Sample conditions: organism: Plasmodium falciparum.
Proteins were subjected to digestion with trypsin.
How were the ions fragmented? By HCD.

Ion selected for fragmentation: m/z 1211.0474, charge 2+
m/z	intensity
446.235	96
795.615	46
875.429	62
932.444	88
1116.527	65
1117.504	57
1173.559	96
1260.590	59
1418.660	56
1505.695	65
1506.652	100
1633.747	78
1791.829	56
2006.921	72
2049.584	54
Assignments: 446.24 is y4+, 875.43 is y9+, 932.44 is y10+, 1116.53 is y12+, 1173.56 is y13+, 1260.59 is y14+, 1418.66 is y16+, 1505.70 is y17+, 1633.75 is y18+, 1791.83 is y20+, 2006.92 is y23+
Top hit: GASAQSGASAQSGTSGPSGPSGTSPSSR (prob. 0.90)
PTMs: none
Elemental formula: C93H153N33O43
Monoisotopic mass: 2420.0800 Da
Precursor error: +0.1 ppm
Matched intensity: 76%
Stretches of unproven order: G1-Q5, S6-A8, S9-A10, G13-T14, P17-S18, P20-S24, P25-R28